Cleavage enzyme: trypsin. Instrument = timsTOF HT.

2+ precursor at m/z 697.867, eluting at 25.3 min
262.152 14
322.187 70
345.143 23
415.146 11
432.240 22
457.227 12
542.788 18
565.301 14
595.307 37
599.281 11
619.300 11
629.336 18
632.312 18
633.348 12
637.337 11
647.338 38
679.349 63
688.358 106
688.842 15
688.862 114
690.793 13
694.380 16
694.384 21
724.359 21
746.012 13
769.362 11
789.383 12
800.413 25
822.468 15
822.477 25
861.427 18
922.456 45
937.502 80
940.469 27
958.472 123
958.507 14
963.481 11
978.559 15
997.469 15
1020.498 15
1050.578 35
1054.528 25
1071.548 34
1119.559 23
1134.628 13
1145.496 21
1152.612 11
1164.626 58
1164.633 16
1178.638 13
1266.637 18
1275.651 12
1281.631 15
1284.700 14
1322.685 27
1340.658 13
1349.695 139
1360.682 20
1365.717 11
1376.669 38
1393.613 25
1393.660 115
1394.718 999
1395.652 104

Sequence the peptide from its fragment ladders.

A precursor at m/z 697.867 with charge 2+ means a neutral mass of 1393.719 Da.

The y series is read from the C-terminus and starts from water plus a proton (19.018):
y 432.240: +413.222 = unidentified residues
y 595.307: +163.067 = Y
y 694.380: +99.073 = V
y 822.468: +128.088 = K
y 937.502: +115.034 = D
y 1050.578: +113.076 = L/I
y 1164.626: +114.048 = N
What remains between the final y ion and the whole peptide (MH+)? 230.10 = maybe E + T, or M + V; order not shown

b series from the N-terminal end, starting value H+ (1.007):
b 345.143: +344.136 = unidentified residues
b 800.413: +455.270 = unidentified residues
b 963.481: +163.068 = Y
b 1020.498: +57.017 = G
b 1119.559: +99.061 = V
Whole peptide (MH+, less water) minus the last b ion: 257.16 = maybe E + K, or R + T; order not shown

What the steps support is {230.10}NLDKVYGV{257.16}; they leave the rest open. L is written for L/I.

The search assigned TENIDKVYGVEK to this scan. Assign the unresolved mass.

230.10: TE, 230.090 by calculation
257.16: EK, 257.138 by calculation
The peptide's calculated mass is 1393.709 Da.

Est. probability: 99%
Peak labels:
m/z 432.240: y4
m/z 595.307: y5
m/z 694.380: y6
m/z 822.468: y7
m/z 937.502: y8
m/z 1050.578: y9
m/z 1164.626: y10
m/z 647.338: y11^2+
m/z 345.143: b3
m/z 800.413: b7
m/z 963.481: b8
m/z 1020.498: b9
m/z 1119.559: b10
m/z 1275.651: y11-18
m/z 688.862: parent-18^2+
m/z 1394.718: parent